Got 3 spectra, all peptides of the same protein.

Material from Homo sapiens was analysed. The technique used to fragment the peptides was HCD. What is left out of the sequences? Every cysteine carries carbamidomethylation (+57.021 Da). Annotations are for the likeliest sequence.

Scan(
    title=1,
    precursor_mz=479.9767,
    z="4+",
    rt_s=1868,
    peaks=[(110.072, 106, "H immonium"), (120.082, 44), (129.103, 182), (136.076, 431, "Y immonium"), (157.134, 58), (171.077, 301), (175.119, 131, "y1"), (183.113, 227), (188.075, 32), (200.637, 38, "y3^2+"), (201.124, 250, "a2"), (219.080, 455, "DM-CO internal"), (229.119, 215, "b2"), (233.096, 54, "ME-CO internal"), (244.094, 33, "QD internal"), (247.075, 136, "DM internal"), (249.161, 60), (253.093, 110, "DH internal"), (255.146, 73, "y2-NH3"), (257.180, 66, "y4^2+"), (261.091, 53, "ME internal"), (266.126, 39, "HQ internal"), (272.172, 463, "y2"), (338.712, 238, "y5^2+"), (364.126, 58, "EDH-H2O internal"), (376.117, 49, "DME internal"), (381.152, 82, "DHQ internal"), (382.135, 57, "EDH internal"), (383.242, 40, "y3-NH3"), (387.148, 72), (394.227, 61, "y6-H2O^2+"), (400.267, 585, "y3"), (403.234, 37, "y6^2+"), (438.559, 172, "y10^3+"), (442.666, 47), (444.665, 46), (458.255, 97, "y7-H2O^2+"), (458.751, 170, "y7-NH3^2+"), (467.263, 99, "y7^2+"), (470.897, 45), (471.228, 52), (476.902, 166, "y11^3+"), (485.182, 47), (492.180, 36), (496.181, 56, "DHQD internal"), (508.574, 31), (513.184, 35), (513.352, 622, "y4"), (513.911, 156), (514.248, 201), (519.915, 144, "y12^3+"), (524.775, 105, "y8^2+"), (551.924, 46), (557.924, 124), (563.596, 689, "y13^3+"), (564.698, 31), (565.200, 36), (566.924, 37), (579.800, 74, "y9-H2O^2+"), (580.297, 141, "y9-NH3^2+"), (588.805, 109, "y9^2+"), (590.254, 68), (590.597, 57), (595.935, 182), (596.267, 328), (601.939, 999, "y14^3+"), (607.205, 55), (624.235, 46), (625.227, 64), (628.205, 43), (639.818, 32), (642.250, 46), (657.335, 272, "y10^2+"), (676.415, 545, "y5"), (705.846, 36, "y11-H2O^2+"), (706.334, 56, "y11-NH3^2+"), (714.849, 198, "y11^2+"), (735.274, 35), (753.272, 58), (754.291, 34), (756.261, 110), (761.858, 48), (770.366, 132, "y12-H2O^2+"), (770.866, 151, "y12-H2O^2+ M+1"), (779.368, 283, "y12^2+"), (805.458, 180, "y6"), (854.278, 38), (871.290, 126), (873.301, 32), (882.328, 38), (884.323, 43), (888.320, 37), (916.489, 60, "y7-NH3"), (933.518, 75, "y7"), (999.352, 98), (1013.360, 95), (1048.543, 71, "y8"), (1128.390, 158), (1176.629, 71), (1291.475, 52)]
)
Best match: LDMEDHQDQEYIKPR
Chance of being right: 99%

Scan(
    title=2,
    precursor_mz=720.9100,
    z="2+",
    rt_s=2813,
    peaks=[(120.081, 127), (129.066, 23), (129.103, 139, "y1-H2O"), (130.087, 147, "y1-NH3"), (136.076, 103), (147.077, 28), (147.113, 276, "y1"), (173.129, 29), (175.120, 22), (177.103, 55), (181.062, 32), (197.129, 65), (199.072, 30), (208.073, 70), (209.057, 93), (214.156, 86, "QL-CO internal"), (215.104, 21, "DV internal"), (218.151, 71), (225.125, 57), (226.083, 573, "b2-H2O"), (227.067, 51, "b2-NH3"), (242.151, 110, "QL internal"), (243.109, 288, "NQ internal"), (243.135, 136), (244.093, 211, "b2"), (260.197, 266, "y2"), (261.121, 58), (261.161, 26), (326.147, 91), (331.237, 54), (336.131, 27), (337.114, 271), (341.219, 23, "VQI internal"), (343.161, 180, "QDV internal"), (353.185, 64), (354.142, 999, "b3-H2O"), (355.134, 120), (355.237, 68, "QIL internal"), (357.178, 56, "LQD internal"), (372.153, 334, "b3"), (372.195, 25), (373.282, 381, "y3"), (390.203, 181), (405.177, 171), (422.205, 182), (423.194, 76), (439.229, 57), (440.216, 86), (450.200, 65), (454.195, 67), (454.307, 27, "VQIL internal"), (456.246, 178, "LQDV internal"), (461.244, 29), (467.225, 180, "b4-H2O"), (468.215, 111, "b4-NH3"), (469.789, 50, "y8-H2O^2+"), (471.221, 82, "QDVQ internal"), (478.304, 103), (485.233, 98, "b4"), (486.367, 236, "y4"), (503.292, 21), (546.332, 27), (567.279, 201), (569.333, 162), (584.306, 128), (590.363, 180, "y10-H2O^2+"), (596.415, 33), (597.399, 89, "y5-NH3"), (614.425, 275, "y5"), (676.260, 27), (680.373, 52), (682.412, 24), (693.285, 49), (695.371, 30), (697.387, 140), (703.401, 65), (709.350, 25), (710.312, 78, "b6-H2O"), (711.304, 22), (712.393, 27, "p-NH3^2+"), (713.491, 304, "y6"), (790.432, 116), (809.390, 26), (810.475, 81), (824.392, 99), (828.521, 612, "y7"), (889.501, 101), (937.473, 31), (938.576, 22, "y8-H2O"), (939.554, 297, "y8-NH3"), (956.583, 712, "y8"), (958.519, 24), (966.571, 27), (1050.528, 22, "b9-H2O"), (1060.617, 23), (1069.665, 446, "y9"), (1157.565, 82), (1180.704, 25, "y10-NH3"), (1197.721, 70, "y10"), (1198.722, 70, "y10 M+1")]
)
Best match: ENQLQDVQILLK
Chance of being right: 99%

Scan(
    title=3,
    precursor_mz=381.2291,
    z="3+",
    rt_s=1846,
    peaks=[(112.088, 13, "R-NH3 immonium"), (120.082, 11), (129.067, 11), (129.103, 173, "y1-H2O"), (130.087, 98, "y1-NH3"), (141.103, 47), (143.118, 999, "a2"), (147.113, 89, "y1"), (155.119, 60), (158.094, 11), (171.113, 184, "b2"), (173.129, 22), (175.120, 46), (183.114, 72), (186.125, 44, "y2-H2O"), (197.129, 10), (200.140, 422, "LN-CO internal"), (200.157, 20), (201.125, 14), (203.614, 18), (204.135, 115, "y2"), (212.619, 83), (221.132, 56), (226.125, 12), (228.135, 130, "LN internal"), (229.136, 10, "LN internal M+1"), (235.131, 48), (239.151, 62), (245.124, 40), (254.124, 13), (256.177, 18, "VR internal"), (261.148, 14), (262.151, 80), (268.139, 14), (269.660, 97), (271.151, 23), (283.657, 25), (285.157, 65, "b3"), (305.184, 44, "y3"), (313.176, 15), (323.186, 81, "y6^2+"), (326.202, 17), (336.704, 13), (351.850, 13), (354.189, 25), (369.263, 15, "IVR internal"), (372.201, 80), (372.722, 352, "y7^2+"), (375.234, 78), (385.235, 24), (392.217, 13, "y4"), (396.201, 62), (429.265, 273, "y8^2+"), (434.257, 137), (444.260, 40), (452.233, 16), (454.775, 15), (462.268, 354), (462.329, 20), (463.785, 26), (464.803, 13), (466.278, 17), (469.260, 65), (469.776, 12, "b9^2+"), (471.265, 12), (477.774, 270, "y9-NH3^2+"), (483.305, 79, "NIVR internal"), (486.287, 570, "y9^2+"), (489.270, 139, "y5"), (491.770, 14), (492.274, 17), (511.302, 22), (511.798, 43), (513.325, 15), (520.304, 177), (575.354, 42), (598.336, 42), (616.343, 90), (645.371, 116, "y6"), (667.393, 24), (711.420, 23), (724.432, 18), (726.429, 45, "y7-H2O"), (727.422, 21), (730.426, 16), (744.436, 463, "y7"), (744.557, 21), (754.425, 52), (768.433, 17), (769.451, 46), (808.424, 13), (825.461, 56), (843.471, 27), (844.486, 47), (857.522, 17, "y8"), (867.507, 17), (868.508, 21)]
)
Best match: GLNIVRPSTGK
Chance of being right: 99%

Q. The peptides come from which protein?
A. UBX domain-containing protein 2B (UBXN2B, Q14CS0).

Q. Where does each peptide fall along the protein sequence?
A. GLNIVRPSTGK (73-83), ENQLQDVQILLK (136-147), LDMEDHQDQEYIKPR (195-209).

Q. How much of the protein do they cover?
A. Of 331 residues, they cover 38 (11%).